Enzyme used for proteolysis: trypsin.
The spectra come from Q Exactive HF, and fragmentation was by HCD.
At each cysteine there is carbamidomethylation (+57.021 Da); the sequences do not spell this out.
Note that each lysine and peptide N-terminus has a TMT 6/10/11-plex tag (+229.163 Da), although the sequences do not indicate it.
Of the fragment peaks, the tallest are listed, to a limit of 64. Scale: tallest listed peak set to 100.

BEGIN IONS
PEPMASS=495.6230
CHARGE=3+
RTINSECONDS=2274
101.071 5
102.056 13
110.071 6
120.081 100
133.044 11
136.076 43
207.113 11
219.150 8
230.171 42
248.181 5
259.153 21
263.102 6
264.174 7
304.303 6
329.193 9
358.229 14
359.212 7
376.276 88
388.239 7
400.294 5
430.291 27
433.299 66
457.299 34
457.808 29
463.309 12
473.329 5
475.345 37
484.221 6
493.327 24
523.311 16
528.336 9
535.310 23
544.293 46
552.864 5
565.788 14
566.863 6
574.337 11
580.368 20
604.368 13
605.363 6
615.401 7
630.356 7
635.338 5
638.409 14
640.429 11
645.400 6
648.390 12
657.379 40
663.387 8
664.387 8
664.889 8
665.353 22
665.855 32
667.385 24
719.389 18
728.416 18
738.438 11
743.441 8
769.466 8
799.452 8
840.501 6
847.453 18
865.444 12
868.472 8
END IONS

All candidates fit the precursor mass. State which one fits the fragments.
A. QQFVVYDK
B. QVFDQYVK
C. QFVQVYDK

The answer is B. Matches among the b and y ions: 2 for A, 8 for B and 3 for C.

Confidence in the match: high
Labelled peaks:
m/z 101.071: Q immonium
m/z 120.081: F immonium
m/z 136.076: Y immonium
m/z 230.171: cleaved tag
m/z 358.229: b1
m/z 376.276: y1
m/z 457.299: b2
m/z 475.345: y2
m/z 604.368: b3
m/z 638.409: y3
m/z 719.389: b4
m/z 847.453: b5